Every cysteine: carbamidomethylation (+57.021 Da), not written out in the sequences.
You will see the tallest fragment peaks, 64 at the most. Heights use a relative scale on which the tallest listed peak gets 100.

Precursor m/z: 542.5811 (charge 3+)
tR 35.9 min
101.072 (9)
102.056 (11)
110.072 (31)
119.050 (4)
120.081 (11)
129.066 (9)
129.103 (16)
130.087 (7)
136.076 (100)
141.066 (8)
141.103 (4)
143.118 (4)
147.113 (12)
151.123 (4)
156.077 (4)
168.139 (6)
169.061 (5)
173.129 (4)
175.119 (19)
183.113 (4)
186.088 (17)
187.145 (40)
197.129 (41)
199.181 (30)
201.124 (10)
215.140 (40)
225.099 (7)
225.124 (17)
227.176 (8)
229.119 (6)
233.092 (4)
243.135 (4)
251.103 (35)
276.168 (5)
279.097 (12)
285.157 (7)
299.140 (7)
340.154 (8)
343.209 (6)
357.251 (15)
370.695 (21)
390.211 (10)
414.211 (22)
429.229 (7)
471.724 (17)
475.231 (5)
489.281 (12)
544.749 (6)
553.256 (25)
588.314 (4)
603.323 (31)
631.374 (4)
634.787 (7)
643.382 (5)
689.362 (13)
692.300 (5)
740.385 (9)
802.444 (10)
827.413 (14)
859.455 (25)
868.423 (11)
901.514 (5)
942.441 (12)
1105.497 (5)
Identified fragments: 102.056 a1; 110.072 Imm-H; 136.076 Imm-Y; 175.119 y1; 201.124 internal LD-CO; 215.140 a2; 225.099 internal SH; 225.124 b2-H2O; 229.119 internal LD; 243.135 b2; 251.103 internal DY-CO; 276.168 y2; 279.097 internal DY; 340.154 b3-H2O; 370.695 y6++; 390.211 y3; 414.211 y7++; 471.724 y8++; 489.281 y4; 544.749 y9-NH3++; 553.256 y9++; 603.323 y5; 634.787 y10++; 692.300 y11++; 740.385 y6; 827.413 y7; 942.441 y8; 1105.497 y9
Leading candidate: ELDYYDSHNVNTR
Est. probability: 0.99
Elemental formula: C69H100N20O26; Calculated mass: 1624.7118 Da; Backbone bonds with an ion: 11 of 12; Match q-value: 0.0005; Taxon: Homo sapiens; Precursor neutral mass: 1624.721 Da; Cleavage: one end was not made by the enzyme; Order not shown by the fragments: E1-L2

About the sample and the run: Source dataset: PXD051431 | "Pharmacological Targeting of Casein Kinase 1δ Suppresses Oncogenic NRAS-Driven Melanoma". The sample originates from Homo sapiens. The study asks how oncogenic NRAS Q61 mutants are stabilised in melanoma and identifies CK1δ and the deubiquitinase USP46 as regulators. Tandem affinity purification coupled to mass spectrometry was used to find interactors of FLAG-S-tagged NRAS Q61R and USP46, compared with an empty vector control, in melanoma cells. Sample conditions: strain: SK-MEL-103; material: cells; treatment: bait: FLAG-S-NRAS Q61R; extract: tandem affinity purification (anti-FLAG then S-protein). Digestion: trypsin. Spectra were acquired by HCD fragmentation; the instrument was Q Exactive.